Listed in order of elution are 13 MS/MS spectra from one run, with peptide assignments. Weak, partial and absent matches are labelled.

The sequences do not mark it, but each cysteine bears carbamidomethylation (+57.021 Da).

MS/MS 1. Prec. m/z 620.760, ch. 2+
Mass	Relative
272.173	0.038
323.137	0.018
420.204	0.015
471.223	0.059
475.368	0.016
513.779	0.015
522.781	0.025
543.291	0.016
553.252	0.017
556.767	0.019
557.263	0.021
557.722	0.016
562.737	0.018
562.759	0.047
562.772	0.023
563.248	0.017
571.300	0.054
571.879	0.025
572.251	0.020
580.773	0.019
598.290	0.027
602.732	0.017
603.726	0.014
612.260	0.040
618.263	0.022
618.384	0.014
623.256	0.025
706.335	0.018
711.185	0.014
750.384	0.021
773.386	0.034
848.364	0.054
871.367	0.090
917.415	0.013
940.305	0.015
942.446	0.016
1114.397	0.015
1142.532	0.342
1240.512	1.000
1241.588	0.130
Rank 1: KPS[Phospho]PQPSS[Phospho]PR (0.75); else KPS[Phospho]PQPS[Phospho]SPR (0.15)
These differ only in where the modification sits.
Annotation (best match): y2 272.173; b5 618.263; y5 623.256; y7-H3PO4 750.384; y7 848.364; b8-H3PO4 871.367; parent 1240.512

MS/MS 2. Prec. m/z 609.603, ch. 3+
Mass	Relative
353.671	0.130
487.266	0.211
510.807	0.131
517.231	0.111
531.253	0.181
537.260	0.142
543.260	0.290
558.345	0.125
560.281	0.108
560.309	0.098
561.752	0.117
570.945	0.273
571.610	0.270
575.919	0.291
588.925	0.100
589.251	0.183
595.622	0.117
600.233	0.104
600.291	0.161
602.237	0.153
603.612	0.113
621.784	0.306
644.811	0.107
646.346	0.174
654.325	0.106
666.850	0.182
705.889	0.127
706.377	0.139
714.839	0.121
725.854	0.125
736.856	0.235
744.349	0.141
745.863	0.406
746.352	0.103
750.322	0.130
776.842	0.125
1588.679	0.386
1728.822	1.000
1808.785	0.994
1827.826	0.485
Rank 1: THTTALAGRS[Phospho]PS[Phospho]PASGR (0.85)
Annotation: y5 487.266; y10-H3PO4^2+ 517.231; y16^3+ 575.919; b12-H3PO4^2+ 621.784; y13-H3PO4^2+ 644.811; y15-H3PO4^2+ 745.863; y15 1588.679

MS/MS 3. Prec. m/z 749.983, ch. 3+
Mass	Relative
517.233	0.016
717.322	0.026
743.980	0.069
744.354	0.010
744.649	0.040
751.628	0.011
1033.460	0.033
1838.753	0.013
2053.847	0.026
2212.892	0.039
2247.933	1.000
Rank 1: GHTDTEGRPPS[Phospho]PPPTST[Phospho]PEK (0.25); else GHTDTEGRPPS[Phospho]PPPTS[Phospho]TPEK (0.15); else GHTDTEGRPPS[Phospho]PPPT[Phospho]STPEK (0.05)
These differ only in where the modification sits.
Annotation (best match): y9^2+ 517.233; parent-H3PO4^3+ 717.322; parent-H2O^3+ 743.980; y9 1033.460; y18 2053.847; parent 2247.933

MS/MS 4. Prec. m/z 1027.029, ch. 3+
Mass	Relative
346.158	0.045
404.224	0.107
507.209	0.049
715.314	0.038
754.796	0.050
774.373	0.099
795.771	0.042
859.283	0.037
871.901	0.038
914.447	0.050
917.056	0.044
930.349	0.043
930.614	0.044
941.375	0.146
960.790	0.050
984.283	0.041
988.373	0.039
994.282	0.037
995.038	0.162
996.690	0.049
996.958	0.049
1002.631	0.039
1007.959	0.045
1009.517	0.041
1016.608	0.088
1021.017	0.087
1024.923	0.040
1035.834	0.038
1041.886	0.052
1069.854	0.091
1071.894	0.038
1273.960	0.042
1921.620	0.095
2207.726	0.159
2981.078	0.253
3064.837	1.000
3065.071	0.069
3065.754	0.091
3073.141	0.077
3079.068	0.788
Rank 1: HDYDDSSEEQSAEDSY[Phospho]EAS[Phospho]PGSETQR (0.15); else HDYDDSSEEQS[Phospho]AEDSYEAS[Phospho]PGSETQR (0.10); else HDYDDSS[Phospho]EEQSAEDSYEAS[Phospho]PGSETQR (0.10); else HDYDDS[Phospho]SEEQSAEDSYEAS[Phospho]PGSETQR (0.10)
These differ only in where the modification sits.
Annotation (best match): y3 404.224; y7 774.373; b14-H2O^2+ 795.771; y9-H3PO4 914.447; y8 941.375; b16-H2O^2+ 960.790; parent-H2O^3+ 1021.017; b18^2+ 1069.854; b16-NH3 1921.620; b19-H3PO4 2207.726; parent 3079.068

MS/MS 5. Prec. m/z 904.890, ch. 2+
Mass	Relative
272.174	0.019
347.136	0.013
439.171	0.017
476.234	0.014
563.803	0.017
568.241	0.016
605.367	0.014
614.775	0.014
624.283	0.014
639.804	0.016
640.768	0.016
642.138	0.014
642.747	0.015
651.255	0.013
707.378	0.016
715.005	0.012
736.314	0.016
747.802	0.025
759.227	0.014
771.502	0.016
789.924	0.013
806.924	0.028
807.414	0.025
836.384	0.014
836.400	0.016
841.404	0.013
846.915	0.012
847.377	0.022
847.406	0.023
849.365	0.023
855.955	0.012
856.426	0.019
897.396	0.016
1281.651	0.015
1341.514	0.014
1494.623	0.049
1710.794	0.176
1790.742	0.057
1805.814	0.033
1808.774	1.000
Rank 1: NSLPAS[Phospho]PAHQLSSS[Phospho]PR (0.75); else NSLPASPAHQLS[Phospho]SS[Phospho]PR (0.05)
These differ only in where the modification sits.
Annotation (best match): y2 272.174; y3 439.171; y11-H3PO4^2+ 614.775; y13^2+ 747.802; y13 1494.623; parent 1808.774

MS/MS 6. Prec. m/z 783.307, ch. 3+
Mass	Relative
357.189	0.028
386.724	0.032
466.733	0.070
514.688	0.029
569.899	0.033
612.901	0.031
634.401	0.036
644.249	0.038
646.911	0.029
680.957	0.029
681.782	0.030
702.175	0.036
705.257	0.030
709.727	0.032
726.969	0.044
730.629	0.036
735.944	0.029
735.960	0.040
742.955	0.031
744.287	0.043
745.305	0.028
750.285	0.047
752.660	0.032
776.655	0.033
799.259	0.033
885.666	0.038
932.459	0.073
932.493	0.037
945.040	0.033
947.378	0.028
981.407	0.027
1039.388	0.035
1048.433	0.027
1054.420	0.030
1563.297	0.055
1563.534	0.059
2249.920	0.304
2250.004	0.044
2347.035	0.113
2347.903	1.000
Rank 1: AAGAGGSGSES[Phospho]DHT[Phospho]APSGVGSSWR (0.25); else AAGAGGS[Phospho]GSESDHT[Phospho]APSGVGSSWR (0.10); else AAGAGGSGS[Phospho]ESDHT[Phospho]APSGVGSSWR (0.05)
These differ only in where the modification sits.
Annotation (best match): y9^2+ 466.733; y22^3+ 735.944; b10 745.305; y9 932.459; y20^2+ 1039.388; y22-H3PO4^2+ 1054.420; parent 2347.903

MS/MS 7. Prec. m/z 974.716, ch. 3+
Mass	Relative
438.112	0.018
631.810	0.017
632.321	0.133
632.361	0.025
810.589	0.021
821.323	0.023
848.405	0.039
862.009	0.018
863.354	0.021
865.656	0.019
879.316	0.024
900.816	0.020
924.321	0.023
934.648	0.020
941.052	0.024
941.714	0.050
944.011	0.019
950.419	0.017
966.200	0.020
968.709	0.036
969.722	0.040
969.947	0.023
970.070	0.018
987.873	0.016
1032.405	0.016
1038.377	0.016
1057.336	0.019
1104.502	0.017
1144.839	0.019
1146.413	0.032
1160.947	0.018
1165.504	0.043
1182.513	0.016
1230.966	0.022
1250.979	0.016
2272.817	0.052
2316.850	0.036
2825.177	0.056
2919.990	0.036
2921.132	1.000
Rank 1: no peptide assigned

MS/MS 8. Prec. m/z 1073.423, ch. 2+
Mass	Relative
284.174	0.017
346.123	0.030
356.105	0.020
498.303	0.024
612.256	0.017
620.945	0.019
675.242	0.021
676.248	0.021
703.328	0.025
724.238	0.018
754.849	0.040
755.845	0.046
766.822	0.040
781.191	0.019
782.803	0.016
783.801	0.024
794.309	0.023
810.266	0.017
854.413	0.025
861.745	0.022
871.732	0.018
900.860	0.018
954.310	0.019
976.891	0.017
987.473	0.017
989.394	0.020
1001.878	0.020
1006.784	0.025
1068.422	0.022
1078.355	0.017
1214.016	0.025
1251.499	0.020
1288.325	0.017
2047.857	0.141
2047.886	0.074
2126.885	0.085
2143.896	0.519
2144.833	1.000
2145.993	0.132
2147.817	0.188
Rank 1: TDEEAEGPYS[Phospho]DNEMLTHK (0.55); else TDEEAEGPY[Phospho]SDNEMLTHK (0.35)
These differ only in where the modification sits.
Annotation (best match): y2 284.174; b3 346.123; y4 498.303; b6 675.242; y7-H2O 854.413; y15^2+ 900.860; y8 987.473

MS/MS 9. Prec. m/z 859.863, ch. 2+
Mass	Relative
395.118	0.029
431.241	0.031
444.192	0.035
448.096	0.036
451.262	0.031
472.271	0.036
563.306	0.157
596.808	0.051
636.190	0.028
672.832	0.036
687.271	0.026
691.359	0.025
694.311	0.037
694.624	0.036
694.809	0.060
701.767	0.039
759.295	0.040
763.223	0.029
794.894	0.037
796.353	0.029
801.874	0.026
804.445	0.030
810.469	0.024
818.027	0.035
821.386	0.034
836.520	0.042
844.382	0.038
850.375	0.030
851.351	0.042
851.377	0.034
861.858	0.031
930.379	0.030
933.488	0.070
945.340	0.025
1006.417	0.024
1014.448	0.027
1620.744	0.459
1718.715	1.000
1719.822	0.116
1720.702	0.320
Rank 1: S[Phospho]ESWSEELQPGHPR (0.65); else SES[Phospho]WSEELQPGHPR (0.10); else SESWS[Phospho]EELQPGHPR (0.10)
These differ only in where the modification sits.
Annotation (best match): y5 563.306; y6 691.359; y7 804.445; parent-NH3^2+ 851.351; b8-H3PO4 930.379; y8 933.488; parent 1718.715

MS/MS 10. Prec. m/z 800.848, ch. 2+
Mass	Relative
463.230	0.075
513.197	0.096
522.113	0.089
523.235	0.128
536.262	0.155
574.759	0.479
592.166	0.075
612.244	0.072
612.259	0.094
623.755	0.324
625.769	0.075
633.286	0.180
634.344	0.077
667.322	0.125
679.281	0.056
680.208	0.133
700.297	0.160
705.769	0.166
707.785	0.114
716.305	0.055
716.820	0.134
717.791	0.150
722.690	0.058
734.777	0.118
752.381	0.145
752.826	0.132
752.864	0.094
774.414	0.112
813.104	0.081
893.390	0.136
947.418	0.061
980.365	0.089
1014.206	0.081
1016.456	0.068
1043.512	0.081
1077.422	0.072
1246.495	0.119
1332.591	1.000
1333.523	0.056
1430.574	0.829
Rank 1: GLPSPYNMSS[Phospho]APGSR (0.35); else GLPSPYNMSSAPGS[Phospho]R (0.30); else GLPSPYNMS[Phospho]SAPGSR (0.25)
These differ only in where the modification sits.
Annotation (best match): y11-H3PO4^2+ 574.759; y11^2+ 623.755; b9 947.418; b10-H3PO4 1016.456; y11 1246.495; y13-H3PO4 1332.591; y12 1333.523; y13 1430.574

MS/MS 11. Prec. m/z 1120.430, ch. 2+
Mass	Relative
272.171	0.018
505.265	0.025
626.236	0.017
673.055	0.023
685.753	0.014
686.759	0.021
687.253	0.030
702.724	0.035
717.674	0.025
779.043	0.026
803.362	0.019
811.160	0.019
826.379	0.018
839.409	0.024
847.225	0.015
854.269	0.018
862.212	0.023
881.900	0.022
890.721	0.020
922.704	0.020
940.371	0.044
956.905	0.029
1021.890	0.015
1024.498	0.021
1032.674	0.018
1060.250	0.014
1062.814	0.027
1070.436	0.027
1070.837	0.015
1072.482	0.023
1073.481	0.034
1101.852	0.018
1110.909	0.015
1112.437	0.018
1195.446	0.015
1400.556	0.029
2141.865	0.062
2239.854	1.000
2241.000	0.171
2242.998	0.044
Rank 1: GMGDTYSEVSENS[Phospho]ESWEPR (0.25); else GMGDTY[Phospho]SEVSENSESWEPR (0.20); else GMGDTYSEVS[Phospho]ENSESWEPR (0.05)
These differ only in where the modification sits.
Annotation (best match): y2 272.171; y6 803.362; b9 940.371; y9-H2O 1195.446; parent 2239.854

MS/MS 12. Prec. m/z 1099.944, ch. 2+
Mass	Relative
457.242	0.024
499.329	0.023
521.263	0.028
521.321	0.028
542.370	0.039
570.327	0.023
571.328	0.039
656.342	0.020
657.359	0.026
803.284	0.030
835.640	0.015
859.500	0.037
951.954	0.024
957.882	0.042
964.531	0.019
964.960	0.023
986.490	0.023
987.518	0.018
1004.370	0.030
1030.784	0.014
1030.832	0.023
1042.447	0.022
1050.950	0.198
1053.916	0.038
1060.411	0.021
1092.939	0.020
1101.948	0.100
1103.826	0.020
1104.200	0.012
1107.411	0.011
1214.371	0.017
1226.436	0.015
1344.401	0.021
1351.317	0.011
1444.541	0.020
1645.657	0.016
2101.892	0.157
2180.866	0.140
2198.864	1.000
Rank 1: ASQGLLSS[Phospho]IENSES[Phospho]DSSEAK (0.40); else ASQGLLSSIENS[Phospho]ES[Phospho]DSSEAK (0.20); else ASQGLLSS[Phospho]IENSESDSS[Phospho]EAK (0.10); else ASQGLLSS[Phospho]IENSESDS[Phospho]SEAK (0.05)
These differ only in where the modification sits.
Annotation (best match): b5 457.242; y5 521.263; b6 570.327; b7 657.359; y7 803.284; parent-H3PO4^2+ 1050.950; y13-H3PO4 1444.541

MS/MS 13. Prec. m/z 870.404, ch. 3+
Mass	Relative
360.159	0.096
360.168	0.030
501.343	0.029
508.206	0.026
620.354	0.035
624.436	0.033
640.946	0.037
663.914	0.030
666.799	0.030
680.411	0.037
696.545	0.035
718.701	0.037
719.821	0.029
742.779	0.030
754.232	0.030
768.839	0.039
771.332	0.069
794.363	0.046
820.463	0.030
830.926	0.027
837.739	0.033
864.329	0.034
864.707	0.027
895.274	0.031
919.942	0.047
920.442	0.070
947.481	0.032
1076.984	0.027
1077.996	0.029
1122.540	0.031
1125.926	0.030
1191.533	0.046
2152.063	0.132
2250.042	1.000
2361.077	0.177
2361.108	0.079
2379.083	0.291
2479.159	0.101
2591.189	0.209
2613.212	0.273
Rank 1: MVEPENAVTITPLRPEDDY[Phospho]SPR (0.40); else MVEPENAVTITPLRPEDDYS[Phospho]PR (0.15)
These differ only in where the modification sits.
Annotation (best match): b3 360.159; b7 771.332; parent-H3PO4^3+ 837.739; y15^2+ 919.942; y15^2+ isotope 920.442; y19 2250.042; y20-H2O 2361.077; y20 2379.083

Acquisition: Material from Homo sapiens was analysed. The sample: strain: HEK293T; material: cell lysate; extract: TiO2 phosphopeptide enrichment. The proteins underwent trypsin digestion.